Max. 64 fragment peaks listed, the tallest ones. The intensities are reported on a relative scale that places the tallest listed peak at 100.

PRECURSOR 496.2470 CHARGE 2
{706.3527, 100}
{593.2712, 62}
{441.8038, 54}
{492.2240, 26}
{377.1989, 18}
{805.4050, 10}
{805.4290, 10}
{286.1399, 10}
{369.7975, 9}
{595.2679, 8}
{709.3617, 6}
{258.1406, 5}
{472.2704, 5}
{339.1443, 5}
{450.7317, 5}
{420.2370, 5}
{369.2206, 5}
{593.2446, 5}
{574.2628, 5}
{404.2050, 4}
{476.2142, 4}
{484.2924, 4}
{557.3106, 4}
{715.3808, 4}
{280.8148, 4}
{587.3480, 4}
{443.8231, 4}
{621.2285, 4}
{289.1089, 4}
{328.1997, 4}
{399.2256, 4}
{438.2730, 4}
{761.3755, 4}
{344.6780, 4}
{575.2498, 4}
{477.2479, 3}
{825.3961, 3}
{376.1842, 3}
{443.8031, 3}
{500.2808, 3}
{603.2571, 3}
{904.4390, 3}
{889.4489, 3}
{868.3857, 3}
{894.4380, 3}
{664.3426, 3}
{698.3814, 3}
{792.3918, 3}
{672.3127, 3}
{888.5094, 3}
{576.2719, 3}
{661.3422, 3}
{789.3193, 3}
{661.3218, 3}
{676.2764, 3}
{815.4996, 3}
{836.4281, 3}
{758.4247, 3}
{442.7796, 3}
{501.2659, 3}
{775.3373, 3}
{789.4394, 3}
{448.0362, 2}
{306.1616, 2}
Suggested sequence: DAVITDAMR
Estimated confidence: 0.99
Mods: none
Molecular formula: C40H70N12O15S
Monoisotopic mass: 990.4804 Da
Intensity explained: 49%
Protein's organism: Caulobacter vibrioides
Neutral mass: 990.479 Da
Order taken from the database: D1-A2, M8-R9
Labelled peaks:
306.1616 y(2)
377.1989 y(3)
492.2240 y(4)
593.2712 y(5)
706.3527 y(6)
805.4290 y(7)
286.1399 b(3)
399.2256 b(4)
500.2808 b(5)
344.6780 y(6)-H2O++
258.1406 a(3)

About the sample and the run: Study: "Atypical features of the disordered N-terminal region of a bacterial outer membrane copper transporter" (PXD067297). Source species: Caulobacter vibrioides NA1000. The sample: strain: NA1000; medium: PYE. The protein sample was treated with trypsin for digestion. Spectra were acquired on timsTOF Pro.